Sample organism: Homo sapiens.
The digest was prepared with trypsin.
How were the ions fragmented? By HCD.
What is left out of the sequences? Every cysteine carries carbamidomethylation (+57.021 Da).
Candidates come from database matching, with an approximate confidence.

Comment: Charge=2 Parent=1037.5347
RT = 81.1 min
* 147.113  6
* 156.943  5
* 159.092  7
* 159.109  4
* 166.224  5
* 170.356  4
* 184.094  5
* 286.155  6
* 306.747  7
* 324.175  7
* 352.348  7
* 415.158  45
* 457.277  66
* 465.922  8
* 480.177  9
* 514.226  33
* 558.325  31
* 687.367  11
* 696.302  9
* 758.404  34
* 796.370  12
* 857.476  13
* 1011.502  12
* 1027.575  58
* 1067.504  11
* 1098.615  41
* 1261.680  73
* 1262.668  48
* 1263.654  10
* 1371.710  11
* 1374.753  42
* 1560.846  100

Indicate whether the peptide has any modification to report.
No, there is none to report.

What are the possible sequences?
DGNQVWLYAGIVAETPNVK (prob. 0.99)

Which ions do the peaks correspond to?
y14 = 1560.846, y12 = 1261.680, y4 = 457.277, y10 = 1027.575, b4 = 415.158, y13 = 1374.753, y11 = 1098.615, y7 = 758.404, b5 = 514.226, y5 = 558.325, y8 = 857.476, b7-NH3 = 796.370, y6 = 687.367, imm. W = 159.092, internal VW = 286.155, y1 = 147.113

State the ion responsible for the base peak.
The signal at m/z 1560.846 is annotated y14: the last 14 residues (WLYAGIVAETPNVK), charge 1+.

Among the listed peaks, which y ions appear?
y1, y4, y5, y6, y7, y8, y10, y11, y12, y13 and y14.

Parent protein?
Histone-lysine N-methyltransferase SETDB1 (SETDB1, Q15047), residues 270 to 288.

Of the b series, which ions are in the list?
b4 and b5.